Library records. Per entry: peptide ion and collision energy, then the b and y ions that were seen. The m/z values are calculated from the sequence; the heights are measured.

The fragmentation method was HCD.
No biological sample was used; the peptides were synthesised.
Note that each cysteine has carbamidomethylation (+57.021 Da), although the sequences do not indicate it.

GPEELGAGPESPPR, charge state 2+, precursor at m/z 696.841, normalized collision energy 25
155.081/7 b2,
175.119/1 y1,
272.172/3 y2,
284.124/16 b3,
369.224/29 y3,
413.167/20 b4,
456.257/13 y4,
526.251/26 b5,
555.283/3 y11^2,
583.272/9 b6,
654.309/21 b7,
668.331/3 y13^2,
682.352/29 y6,
711.331/11 b8,
739.373/62 y7,
810.410/24 y8,
867.432/100 y9,
937.426/5 b10,
980.516/29 y10,
1024.458/10 b11,
1109.559/9 y11,
1238.601/3 y12

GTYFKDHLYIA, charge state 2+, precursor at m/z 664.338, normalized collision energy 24
159.076/6 b2,
203.139/22 y2,
322.140/6 b3,
366.202/8 y3,
425.198/7 b7^2,
469.208/3 b4,
479.286/1 y4,
481.740/39 b8^2,
503.771/2 y8^2,
563.272/100 b9^2,
585.303/13 y9^2,
597.303/3 b5,
616.345/2 y5,
619.814/78 b10^2,
635.827/2 y10^2,
712.330/1 b6,
731.372/2 y6,
849.389/8 b7,
859.467/5 y7,
962.473/17 b8,
1006.536/5 y8,
1125.536/15 b9,
1169.599/2 y9

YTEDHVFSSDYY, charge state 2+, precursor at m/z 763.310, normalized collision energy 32
182.081/80 y1,
265.118/12 b2,
345.145/53 y2,
490.211/2 b8^2,
509.188/4 b4,
591.241/5 b10^2,
646.247/72 b5,
745.315/99 b6,
880.372/1 y7,
892.384/40 b7,
979.416/16 b8,
1017.431/1 y8,
1066.448/6 b9,
1181.475/100 b10,
1261.501/2 y10,
1344.538/11 b11,
1362.548/1 y11

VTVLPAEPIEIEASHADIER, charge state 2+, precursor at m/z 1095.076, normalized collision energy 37
175.119/23 y1,
201.123/38 b2,
300.192/22 b3,
413.276/6 b4,
417.246/38 y3,
532.273/17 y4,
603.310/9 y5,
740.369/32 y6,
827.401/17 y7,
898.438/37 y8,
1027.480/31 y9,
1140.564/31 y10,
1269.607/20 y11,
1382.691/8 y12,
1479.744/100 y13,
1608.786/11 y14,
1679.823/9 y15,
1776.876/58 y16

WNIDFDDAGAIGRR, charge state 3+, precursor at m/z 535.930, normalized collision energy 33
175.119/11 y1,
286.685/1 y5^2,
301.130/24 b2,
315.196/3 y6^2,
350.714/80 y7^2,
388.242/3 y3,
408.228/49 y8^2,
414.214/2 b3,
465.741/25 y9^2,
501.326/2 y4,
539.275/100 y10^2,
596.789/91 y11^2,
629.384/2 y6,
653.331/78 y12^2,
700.421/5 y7,
710.352/61 y13^2,
716.336/2 b13^2,
815.448/1 y8